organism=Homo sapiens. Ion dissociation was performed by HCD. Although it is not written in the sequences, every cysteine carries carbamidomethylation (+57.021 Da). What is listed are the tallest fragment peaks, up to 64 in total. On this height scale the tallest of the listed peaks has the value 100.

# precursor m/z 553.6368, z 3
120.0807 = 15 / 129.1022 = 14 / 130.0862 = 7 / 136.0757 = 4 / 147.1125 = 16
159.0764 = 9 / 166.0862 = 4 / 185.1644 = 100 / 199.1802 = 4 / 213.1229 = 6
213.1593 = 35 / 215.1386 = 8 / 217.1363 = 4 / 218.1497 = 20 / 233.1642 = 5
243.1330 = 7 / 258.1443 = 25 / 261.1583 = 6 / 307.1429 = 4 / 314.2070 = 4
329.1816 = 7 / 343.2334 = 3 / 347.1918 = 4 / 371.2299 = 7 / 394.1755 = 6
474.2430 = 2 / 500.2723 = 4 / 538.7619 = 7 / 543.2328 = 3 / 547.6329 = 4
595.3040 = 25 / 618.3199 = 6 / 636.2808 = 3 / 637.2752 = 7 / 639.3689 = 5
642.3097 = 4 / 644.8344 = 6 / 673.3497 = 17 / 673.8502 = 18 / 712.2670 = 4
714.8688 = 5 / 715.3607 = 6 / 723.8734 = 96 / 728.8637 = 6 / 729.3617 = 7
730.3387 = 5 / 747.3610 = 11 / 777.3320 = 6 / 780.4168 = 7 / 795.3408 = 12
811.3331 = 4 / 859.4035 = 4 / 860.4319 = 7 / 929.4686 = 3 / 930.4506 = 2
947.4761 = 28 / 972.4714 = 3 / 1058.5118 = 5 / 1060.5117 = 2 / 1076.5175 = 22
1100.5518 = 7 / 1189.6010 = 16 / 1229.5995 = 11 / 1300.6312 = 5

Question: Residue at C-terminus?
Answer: Lysine (K).

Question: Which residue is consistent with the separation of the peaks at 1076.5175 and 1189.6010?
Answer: The separation is 113.0835, consistent with leucine or isoleucine (L/I) at residue mass 113.0841.

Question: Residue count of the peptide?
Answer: 15 residues long.

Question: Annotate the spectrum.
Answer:
147.1125	y1
218.1497	y2
347.1918	y3
618.3199	y5
747.3610	y6
947.4761	y8
474.2430	y8²⁺
1076.5175	y9
538.7619	y9²⁺
1189.6010	y10
595.3040	y10²⁺
644.8344	y11²⁺
673.3497	y12²⁺
723.8734	y13²⁺
780.4168	y14²⁺
213.1593	b2
314.2070	b3
371.2299	b4
129.1022	y1-H2O
130.0862	y1-NH3
329.1816	y3-H2O
730.3387	y6-NH3
929.4686	y8-H2O
930.4506	y8-NH3
1058.5118	y9-H2O
714.8688	y13-H2O²⁺
715.3607	y13-NH3²⁺
185.1644	a2
343.2334	a4
547.6329	precursor-H2O³⁺
159.0764	int. TG
215.1386	int. IT
243.1330	int. LE
258.1443	int. TGV
673.8502	y12²⁺ 13C

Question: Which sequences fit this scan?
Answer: VITGVLESIERDEAK
Estimated confidence: 0.99
Runners-up: none